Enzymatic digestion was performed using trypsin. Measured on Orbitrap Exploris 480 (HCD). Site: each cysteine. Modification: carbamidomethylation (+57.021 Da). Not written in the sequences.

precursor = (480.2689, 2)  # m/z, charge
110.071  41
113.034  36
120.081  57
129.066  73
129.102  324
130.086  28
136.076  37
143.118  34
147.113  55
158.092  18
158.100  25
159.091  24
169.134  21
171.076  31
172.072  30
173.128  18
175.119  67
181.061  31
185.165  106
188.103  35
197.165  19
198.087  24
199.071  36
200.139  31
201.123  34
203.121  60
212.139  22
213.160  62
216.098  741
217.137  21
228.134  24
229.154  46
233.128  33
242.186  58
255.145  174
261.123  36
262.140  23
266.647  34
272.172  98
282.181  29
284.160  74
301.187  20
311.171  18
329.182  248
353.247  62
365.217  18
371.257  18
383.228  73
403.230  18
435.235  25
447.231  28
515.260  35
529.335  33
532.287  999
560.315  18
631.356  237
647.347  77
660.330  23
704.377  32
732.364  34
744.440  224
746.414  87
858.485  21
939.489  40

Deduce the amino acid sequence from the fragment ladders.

Precursor m/z 480.2689 at 2+ works out to 958.523 Da neutral mass.

For the y series, read from the C-terminus and start from water plus a proton (19.018):
y1 175.119: +156.101 = R
y2 272.172: +97.053 = P
y3 435.235: +163.063 = Y
y4 532.287: +97.052 = P
y5 631.356: +99.069 = V
y6 744.440: +113.084 = L/I
y7 858.485: +114.045 = N
Between the last y ion and the whole peptide (MH+): 101.05 = T

Take a proton (1.007) as the start and read the b series from the N-terminus:
b2 216.098: +215.091 = tentatively N + T, or Q + S, order unknown
b3 329.182: +113.084 = L/I

The spectrum matches TNLVPYPR, whose calculated mass is 958.524 Da. Telling L from I takes more than these masses.

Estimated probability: 0.99
Peaks accounted for: 175.12 (y1), 272.17 (y2), 435.24 (y3), 532.29 (y4), 266.65 (y4++), 631.36 (y5), 744.44 (y6), 858.49 (y7), 216.10 (b2), 329.18 (b3), 158.09 (y1-NH3), 255.15 (y2-NH3), 515.26 (y4-NH3), 198.09 (b2-H2O), 199.07 (b2-NH3), 311.17 (b3-H2O), 188.10 (a2), 301.19 (a3), 185.17 (int. LV-CO), 200.14 (int. NL-CO), 213.16 (int. LV), 228.13 (int. NL), 233.13 (int. PY-CO), 261.12 (int. PY), 136.08 (imm Y)